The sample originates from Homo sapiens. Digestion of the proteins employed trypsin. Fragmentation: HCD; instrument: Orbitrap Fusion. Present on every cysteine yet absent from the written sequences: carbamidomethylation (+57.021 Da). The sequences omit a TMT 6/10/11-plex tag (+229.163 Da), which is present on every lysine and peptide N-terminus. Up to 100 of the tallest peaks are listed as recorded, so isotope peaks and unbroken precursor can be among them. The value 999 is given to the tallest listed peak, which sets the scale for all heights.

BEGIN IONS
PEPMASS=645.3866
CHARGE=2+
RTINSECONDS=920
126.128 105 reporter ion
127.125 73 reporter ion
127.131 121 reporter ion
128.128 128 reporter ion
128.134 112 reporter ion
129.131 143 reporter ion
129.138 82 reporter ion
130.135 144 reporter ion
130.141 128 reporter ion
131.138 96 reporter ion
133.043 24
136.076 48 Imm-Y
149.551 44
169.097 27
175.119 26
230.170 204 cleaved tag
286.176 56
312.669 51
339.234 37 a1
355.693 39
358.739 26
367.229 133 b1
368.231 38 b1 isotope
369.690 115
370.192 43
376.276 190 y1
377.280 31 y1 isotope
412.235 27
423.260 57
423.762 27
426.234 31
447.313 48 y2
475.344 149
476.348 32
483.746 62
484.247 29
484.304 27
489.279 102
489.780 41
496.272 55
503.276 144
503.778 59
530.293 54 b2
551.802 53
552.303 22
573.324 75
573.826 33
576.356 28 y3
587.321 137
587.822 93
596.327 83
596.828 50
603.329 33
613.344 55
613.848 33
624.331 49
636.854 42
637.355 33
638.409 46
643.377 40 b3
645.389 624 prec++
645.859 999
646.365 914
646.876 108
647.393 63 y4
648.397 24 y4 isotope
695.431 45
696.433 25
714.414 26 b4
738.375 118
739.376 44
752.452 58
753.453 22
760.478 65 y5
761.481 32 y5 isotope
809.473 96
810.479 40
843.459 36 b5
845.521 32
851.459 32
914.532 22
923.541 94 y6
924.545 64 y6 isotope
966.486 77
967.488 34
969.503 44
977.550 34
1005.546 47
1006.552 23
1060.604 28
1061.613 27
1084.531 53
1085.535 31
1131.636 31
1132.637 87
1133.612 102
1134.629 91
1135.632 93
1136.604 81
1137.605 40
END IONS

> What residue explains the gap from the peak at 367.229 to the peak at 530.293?
The residue mass of tyrosine (Y) is 163.063, which matches the gap of 163.064.

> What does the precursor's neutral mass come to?
M = (m/z − 1.00728) × 2 = 1288.759 Da.

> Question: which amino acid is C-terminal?
Lysine, K.

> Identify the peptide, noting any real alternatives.
HYLAEAK - near certain, 99%

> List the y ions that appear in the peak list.
y1, y2, y3, y4, y5 and y6.